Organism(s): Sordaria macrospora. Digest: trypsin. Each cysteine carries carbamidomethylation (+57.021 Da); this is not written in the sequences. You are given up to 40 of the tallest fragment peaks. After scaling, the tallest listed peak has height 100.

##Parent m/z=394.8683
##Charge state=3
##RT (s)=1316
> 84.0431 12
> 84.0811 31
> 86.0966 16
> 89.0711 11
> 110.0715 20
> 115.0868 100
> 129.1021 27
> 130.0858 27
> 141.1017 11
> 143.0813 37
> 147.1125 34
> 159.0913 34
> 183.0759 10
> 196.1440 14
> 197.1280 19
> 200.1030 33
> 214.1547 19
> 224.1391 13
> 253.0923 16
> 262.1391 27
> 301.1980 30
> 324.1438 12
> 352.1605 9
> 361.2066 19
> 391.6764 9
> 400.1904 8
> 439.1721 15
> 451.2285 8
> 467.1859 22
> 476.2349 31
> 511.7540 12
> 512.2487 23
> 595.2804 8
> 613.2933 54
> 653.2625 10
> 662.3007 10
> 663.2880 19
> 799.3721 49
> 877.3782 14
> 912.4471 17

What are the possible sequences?
AAQLWHDVDK [99%]

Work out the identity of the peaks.
147.11,y1
262.14,y2
361.21,y3
476.23,y4
613.29,y5
799.37,y6
400.19,y6²⁺
143.08,b2
129.10,y1-H2O
130.09,y1-NH3
595.28,y5-H2O
391.68,y6-NH3²⁺
511.75,y8-H2O²⁺
512.25,y8-NH3²⁺
115.09,a2
200.10,int(AQ)
253.09,int(HD)
324.14,int(WH)
352.16,int(HDV)
439.17,int(WHD)
467.19,int(HDVD)
84.04,Q-NH3 immonium
84.08,K-NH3 immonium
86.10,L/I immonium
110.07,H immonium
159.09,W immonium

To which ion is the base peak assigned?
Assignment for m/z 115.0868: a2, i.e. the first 2 residues (AA), charge 1+, minus CO.

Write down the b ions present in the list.
b2.